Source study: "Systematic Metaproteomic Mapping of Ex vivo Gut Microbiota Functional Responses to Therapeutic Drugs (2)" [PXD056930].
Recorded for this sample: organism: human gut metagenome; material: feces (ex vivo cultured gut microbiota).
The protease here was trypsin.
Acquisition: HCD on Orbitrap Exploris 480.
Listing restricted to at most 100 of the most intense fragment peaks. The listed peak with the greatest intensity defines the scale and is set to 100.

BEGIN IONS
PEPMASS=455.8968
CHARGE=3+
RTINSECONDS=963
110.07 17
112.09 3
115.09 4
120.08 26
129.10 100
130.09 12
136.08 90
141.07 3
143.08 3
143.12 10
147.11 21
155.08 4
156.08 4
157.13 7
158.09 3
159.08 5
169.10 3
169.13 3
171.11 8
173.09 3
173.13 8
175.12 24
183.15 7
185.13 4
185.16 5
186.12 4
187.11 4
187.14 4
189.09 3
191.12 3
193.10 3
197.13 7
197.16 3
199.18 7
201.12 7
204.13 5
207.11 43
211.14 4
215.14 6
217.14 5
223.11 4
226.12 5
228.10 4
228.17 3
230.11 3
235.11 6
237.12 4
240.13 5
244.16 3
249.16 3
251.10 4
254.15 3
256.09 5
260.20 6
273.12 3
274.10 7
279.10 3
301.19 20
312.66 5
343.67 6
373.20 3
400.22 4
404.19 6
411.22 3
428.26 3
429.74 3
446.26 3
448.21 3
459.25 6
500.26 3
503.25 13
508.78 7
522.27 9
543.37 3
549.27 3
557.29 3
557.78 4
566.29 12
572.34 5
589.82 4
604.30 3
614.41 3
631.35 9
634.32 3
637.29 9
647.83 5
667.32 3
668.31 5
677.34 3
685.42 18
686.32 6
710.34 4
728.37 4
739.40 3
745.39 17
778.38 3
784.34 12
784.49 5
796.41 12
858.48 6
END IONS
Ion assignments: y1 (175.12), y3 (404.19), y4 (503.25), y5 (631.35), y6 (745.39), y6 2+ (373.20), y7 (858.48), y7 2+ (429.74), y9 2+ (508.78), y10 2+ (566.29), y11 2+ (647.83), b2 (235.11), y1-NH3 (158.09), y2-NH3 (273.12), y6-NH3 (728.37), y9-NH3 2+ (500.26), y10-H2O 2+ (557.29), y10-NH3 2+ (557.78), a2 (207.11), internal-DGT-H2O (256.09), internal-DGT (274.10), imm R-NH3 (112.09), imm Y (136.08)
Candidate peptides:
1) AYDGTLNKVNDR | 99%
PTMs: none | Elemental formula: C57H92N18O21 | Calculated monoisotopic mass: 1364.6684 Da | Cleavages seen: 9 of 11 | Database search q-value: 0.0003 | Stretches of unproven order: G4-T5, N10-D11